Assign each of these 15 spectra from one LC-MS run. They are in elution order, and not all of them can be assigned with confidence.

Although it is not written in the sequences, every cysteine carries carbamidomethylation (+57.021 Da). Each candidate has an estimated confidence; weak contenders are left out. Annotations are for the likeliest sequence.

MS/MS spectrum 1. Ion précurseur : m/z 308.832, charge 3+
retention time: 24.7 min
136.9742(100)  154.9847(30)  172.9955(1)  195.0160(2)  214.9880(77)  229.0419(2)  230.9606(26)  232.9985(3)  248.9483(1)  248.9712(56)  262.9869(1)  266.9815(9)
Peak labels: none
Top candidate: GQHLWQR
Match confidence: uncertain, 60%
Other contenders: none

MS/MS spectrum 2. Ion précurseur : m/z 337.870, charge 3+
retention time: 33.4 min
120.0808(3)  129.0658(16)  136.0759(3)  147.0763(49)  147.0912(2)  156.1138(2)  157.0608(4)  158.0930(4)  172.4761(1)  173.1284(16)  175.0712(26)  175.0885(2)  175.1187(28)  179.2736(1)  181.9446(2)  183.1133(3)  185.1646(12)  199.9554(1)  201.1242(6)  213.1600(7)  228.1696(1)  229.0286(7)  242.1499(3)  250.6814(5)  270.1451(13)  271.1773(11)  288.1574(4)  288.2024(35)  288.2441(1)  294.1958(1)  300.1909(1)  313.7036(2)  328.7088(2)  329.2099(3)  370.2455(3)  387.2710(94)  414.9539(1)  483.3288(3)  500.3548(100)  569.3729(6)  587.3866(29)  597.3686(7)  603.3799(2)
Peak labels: 175.1187 y1; 387.2710 y3; 500.3548 y4; 250.6814 y4(2+); 587.3866 y5; 294.1958 y5(2+); 158.0930 y1-NH3; 370.2455 y3-NH3; 483.3288 y4-NH3; 569.3729 y5-H2O; 129.0658 AG internal; 173.1284 SL-CO internal; 183.1133 SL-H2O internal; 185.1646 LV-CO internal; 201.1242 SL internal; 213.1600 LV internal
Top candidate: QPAGASLLVR
Match confidence: uncertain, 60%
Other contenders: QPAGASLVLR (outside chance, 30%)
The order of two neighbouring residues is in doubt.

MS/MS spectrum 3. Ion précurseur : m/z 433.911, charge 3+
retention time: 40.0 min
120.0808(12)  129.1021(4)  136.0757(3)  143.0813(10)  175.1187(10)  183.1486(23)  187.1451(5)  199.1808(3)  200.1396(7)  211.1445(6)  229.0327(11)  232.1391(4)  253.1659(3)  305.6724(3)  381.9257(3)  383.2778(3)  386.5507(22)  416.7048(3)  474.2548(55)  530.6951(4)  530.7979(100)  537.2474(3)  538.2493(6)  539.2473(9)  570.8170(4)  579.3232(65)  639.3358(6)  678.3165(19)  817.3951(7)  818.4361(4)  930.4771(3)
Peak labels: 175.1187 y1; 678.3165 y6; 474.2548 y8(2+); 530.7979 y9(2+); 579.3232 y10(2+); 386.5507 y10(3+); 143.0813 b2; 817.3951 y7-NH3; 930.4771 y8-NH3; 183.1486 PL-CO internal; 211.1445 PL internal; 383.2778 LLR internal; 136.0757 Y immonium
Top candidate: AAPLLRPGGYER
Match confidence: probable, 90%
Other contenders: none
Species: Homo sapiens

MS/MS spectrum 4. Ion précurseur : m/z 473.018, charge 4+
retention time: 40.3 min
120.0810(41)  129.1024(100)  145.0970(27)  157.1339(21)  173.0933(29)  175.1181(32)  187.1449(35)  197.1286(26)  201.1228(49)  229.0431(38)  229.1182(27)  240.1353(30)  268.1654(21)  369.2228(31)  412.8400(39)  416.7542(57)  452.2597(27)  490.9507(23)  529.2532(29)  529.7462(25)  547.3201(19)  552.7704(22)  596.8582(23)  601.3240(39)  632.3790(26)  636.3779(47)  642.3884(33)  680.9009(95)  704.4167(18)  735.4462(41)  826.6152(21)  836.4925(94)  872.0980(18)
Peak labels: 175.1181 y1; 369.2228 y3; 836.4925 y7; 547.3201 y9(2+); 596.8582 y10(2+); 632.3790 y11(2+); 680.9009 y12(2+); 229.1182 b2; 529.2532 b5; 201.1228 a2; 268.1654 PAV internal
Top candidate: VETAQPAVEKPEIKPPR
Match confidence: secure, 99%
Other contenders: none
Species: Homo sapiens

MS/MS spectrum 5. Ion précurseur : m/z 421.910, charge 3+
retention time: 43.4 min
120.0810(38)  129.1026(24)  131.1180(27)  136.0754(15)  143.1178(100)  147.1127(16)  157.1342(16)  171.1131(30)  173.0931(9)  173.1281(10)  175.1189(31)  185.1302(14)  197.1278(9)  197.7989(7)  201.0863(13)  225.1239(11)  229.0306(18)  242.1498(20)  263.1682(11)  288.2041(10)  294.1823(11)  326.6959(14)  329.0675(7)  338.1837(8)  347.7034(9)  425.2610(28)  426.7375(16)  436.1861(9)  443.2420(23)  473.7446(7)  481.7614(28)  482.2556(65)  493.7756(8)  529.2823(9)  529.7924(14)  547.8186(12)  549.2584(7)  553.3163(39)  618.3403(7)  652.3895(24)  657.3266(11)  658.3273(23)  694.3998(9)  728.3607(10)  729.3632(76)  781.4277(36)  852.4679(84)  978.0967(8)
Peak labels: 175.1189 y1; 288.2041 y2; 425.2610 y3; 553.3163 y4; 652.3895 y5; 326.6959 y5(2+); 781.4277 y6; 852.4679 y7; 426.7375 y7(2+); 171.1131 b2; 481.7614 y8-H2O(2+); 482.2556 y8-NH3(2+); 143.1178 a2; 173.0931 AE-CO internal; 201.0863 AE internal; 242.1498 LQ internal
Top candidate: AVLQAEVQHLR
Match confidence: secure, 99%
Other contenders: none
Species: Homo sapiens

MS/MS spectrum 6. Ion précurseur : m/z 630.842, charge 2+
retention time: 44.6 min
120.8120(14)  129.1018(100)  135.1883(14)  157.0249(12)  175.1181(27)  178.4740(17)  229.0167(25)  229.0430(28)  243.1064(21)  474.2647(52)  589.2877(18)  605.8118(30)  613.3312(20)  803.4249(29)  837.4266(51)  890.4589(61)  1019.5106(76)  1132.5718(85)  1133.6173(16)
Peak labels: 175.1181 y1; 474.2647 y4; 589.2877 y5; 803.4249 y7; 890.4589 y8; 1019.5106 y9; 1132.5718 y10
Top candidate: KLESTLDGLER
Match confidence: secure, 99%
Other contenders: none
Species: Homo sapiens

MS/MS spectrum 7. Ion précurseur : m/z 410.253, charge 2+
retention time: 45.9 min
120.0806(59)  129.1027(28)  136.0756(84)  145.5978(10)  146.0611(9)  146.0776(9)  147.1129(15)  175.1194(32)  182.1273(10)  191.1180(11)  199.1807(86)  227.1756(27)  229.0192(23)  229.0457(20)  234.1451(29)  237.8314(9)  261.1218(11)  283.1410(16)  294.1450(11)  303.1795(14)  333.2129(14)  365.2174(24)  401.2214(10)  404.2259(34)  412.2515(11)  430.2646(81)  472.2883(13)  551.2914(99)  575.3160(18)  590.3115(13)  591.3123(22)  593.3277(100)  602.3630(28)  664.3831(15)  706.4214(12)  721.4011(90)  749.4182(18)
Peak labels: 147.1129 y1; 234.1451 y2; 333.2129 y3; 430.2646 y4; 593.3277 y5; 227.1756 b2; 129.1027 y1-H2O; 412.2515 y4-H2O; 575.3160 y5-H2O; 199.1807 a2; 261.1218 YP internal; 136.0756 Y immonium
Top candidate: LLYPVSK
Match confidence: secure, 99%
Other contenders: none

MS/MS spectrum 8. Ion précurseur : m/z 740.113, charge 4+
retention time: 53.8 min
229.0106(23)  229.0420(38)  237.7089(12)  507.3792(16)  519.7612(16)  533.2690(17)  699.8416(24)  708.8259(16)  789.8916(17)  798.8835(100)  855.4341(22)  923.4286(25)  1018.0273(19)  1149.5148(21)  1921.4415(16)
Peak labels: 699.8416 y13(2+); 798.8835 y15(2+); 855.4341 y16(2+); 1018.0273 y19(2+); 923.4286 b9; 1149.5148 b11; 789.8916 y15-H2O(2+)
Top candidate: RPPGDPSTDPEVLPTPEGPESETSRGPR
Match confidence: uncertain, 60%
Other contenders: none

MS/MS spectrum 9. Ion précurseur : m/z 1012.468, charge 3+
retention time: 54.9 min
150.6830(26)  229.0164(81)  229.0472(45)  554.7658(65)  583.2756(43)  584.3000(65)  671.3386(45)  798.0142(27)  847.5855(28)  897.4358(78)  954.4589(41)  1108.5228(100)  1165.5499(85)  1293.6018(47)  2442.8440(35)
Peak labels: 584.3000 y6; 671.3386 y7; 897.4358 y9; 954.4589 y10; 1108.5228 y12; 554.7658 y12(2+); 1165.5499 y13; 583.2756 y13(2+); 1293.6018 y15
Top candidate: GLGAGAGAGGSAGGVGATGGAGCAGAGPGGPESPDAGPK
Match confidence: uncertain, 60%
Other contenders: none

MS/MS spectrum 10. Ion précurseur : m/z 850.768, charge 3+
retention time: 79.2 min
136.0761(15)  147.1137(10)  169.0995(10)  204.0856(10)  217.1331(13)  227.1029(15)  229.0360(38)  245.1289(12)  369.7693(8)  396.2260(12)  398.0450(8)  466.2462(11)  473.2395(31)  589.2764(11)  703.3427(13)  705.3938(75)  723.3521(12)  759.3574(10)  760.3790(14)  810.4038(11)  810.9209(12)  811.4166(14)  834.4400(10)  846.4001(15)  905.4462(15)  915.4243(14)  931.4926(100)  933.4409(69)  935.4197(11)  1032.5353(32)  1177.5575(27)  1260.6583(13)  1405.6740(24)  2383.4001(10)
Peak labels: 147.1137 y1; 705.3938 y7; 834.4400 y8; 931.4926 y9; 466.2462 y9(2+); 1032.5353 y10; 1260.6583 y12; 846.4001 b10; 933.4409 b11; 1177.5575 b13; 589.2764 b13(2+); 1405.6740 b15; 703.3427 b15(2+); 810.4038 b17(2+); 915.4243 b11-H2O; 905.4462 a11; 217.1331 PF-CO internal; 227.1029 PE internal; 245.1289 PF internal; 396.2260 PGAAV internal; 473.2395 PFLD internal; 136.0761 Y immonium
Top candidate: RISGGSGSGSSPFLDLTPEPGAAVYK
Match confidence: probable, 90%
Other contenders: none
Species: Homo sapiens

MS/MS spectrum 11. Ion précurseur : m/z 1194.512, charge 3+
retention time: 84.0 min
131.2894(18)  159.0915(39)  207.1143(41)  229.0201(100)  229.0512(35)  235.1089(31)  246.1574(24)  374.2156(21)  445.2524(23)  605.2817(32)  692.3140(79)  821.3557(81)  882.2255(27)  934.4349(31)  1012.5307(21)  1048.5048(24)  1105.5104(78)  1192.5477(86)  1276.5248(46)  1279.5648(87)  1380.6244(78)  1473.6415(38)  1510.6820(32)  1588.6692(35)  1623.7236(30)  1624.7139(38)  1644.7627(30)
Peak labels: 246.1574 y2; 374.2156 y3; 445.2524 y4; 605.2817 y5; 692.3140 y6; 821.3557 y7; 934.4349 y8; 1048.5048 y9; 1105.5104 y10; 1192.5477 y11; 1279.5648 y12; 1380.6244 y13; 1623.7236 y15; 235.1089 b2; 1276.5248 b11; 207.1143 a2; 159.0915 W immonium; 1624.7139 y15 13C
Top candidate: SFADENNVFHDPVDGWQNETSSGNLESCAQAR
Match confidence: probable, 90%
Other contenders: none
Species: Homo sapiens

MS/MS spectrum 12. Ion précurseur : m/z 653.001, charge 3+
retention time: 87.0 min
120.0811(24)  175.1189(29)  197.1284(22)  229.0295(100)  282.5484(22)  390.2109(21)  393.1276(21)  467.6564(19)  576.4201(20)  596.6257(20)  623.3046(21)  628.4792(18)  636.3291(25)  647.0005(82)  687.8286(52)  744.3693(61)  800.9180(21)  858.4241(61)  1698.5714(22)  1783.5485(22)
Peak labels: 175.1189 y1; 623.3046 y10(2+); 687.8286 y11(2+); 744.3693 y12(2+); 800.9180 y13(2+); 858.4241 y14(2+); 647.0005 precursor-H2O(3+)
Top candidate: QLDLLELERDAEVEER
Match confidence: probable, 90%
Other contenders: none
Species: Homo sapiens

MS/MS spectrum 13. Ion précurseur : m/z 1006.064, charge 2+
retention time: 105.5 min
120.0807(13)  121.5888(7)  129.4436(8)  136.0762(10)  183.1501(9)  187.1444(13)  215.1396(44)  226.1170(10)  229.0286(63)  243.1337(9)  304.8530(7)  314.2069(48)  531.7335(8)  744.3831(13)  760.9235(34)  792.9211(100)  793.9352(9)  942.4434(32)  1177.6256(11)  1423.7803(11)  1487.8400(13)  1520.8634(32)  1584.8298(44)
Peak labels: 1584.8298 y14; 792.9211 y14(2+); 215.1396 b2; 314.2069 b3; 760.9235 y14-CH4SO(2+); 187.1444 a2
Top candidate: TIVLPPLTDQTM[Oxidation]IGNLLR
Match confidence: uncertain, 60%
Other contenders: none

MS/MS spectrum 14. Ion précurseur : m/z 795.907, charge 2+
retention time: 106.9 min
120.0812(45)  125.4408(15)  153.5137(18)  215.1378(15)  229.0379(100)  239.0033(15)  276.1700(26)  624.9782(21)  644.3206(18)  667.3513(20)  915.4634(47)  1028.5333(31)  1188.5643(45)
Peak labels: 276.1700 y2; 667.3513 y5; 915.4634 y7; 1028.5333 y8; 1188.5643 y9; 120.0812 F immonium
Top candidate: AALFCIFTYLDTR
Match confidence: probable, 90%
Other contenders: none
Species: Homo sapiens

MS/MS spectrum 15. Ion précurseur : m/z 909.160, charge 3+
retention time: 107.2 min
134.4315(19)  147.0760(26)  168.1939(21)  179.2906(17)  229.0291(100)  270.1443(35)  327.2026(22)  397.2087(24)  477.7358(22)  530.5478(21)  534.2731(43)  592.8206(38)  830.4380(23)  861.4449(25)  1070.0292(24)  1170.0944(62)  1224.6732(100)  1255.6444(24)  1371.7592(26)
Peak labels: 830.4380 y8; 1224.6732 y12; 1371.7592 y13; 592.8206 b11(2+); 1255.6444 b12; 477.7358 b9-H2O(2+); 534.2731 b10-H2O(2+)
Top candidate: HSDLAALYTIVAVFPSPLAAQNASLR
Match confidence: uncertain, 60%
Other contenders: none

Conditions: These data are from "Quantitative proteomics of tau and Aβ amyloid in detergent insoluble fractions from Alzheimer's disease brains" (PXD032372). Biological source: Homo sapiens. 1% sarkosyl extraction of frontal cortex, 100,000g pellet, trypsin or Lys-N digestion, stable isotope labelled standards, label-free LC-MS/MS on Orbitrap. Sample details: material: frontal cortex; clinical group: Alzheimer's disease. Proteins were cut into peptides with trypsin. Run on Orbitrap Eclipse, fragmented with HCD.